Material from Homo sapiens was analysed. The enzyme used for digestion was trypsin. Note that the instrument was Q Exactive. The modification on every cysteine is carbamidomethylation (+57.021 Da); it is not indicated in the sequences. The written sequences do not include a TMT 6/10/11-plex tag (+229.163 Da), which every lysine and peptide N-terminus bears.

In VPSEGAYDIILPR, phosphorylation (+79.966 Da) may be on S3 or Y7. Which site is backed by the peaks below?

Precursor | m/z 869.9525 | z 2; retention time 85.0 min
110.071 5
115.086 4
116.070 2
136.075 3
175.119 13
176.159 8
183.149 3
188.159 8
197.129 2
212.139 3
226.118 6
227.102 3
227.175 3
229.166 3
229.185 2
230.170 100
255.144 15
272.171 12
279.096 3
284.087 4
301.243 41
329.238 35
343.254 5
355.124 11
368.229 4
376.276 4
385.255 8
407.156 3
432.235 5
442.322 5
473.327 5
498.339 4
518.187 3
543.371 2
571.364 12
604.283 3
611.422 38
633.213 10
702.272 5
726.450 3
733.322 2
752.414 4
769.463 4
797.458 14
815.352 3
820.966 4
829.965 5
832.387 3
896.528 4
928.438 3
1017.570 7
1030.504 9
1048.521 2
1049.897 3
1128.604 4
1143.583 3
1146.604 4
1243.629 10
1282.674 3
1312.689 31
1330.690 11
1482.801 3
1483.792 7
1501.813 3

The modification resides on S3; written in full, VPS[Phospho]EGAYDIILPR. y9 at 1017.570 and y10 at 1146.604 will fit S3 but will not fit Y7.

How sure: confident, 99%
Fragment annotation:
175.119 y1
272.171 y2
385.255 y3
498.339 y4
611.422 y5
726.450 y6
1017.570 y9
1146.604 y10
329.238 b1
255.144 y2-NH3
368.229 y3-NH3
1128.604 y10-H2O
1312.689 y12-H3PO4
752.414 b6-H3PO4
1030.504 b8-H3PO4
1143.583 b9-H3PO4
301.243 a1
820.966 precursor-H3PO4 2+
227.175 II internal
279.096 YD internal
407.156 GAYD internal
136.075 imm Y
230.170 cleaved tag